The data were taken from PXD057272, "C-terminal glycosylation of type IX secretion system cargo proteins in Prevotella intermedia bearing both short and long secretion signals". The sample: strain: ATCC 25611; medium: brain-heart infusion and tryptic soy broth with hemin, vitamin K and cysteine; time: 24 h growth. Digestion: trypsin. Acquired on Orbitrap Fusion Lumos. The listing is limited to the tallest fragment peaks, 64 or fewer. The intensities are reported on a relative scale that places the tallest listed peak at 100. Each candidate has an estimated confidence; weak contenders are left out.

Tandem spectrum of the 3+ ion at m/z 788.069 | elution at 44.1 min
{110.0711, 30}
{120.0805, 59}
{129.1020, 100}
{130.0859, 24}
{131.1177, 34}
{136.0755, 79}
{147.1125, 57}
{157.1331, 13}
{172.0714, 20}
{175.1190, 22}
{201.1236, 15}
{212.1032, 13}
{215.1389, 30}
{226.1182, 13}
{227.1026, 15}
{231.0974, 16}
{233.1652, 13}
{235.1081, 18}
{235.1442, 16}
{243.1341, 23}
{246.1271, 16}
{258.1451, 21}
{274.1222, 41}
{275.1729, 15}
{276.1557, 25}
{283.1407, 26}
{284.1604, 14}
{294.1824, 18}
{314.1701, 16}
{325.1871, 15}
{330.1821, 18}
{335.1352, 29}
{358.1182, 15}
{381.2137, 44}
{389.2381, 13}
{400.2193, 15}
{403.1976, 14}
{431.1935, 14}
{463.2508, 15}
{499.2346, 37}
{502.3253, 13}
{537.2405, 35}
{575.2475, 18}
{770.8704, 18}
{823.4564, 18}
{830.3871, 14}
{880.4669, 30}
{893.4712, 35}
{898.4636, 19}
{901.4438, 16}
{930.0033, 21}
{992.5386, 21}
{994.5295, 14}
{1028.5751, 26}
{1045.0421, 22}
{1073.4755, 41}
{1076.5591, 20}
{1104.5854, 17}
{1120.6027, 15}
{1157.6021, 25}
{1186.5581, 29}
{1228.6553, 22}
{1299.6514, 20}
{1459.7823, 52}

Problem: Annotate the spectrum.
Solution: y(1) +K 147.11, y(2) +F 294.18, y(3) +S 381.21, y(8) 893.47, y(9) +V 992.54, y(10) +Q 1120.60, y(13) +PEI 1459.78, y(16)^2 +N[+0.9840]GK 880.47, y(17)^2 +V 930.00, y(18)^2 +E 994.53, y(19)^2 +T 1045.04, b(2) +IC[+57.0215] 274.12, y(1)-H2O 129.10, y(1)-NH3 130.09, a(2) 246.13, int VN[+0.9840]GK 400.22, imm(F) 120.08

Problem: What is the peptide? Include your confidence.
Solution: IC[+57.0215]TEVN[+0.9840]GKPEIQVGDNLISFK [0.95]

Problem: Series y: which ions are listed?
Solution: y1, y2, y3, y8, y9, y10, y13, y16, y17, y18 and y19.

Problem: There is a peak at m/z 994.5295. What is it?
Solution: For m/z 994.5295, the assignment is y(18)^2: the last 18 residues (EVNGKPEIQVGDNLISFK), charge 2+.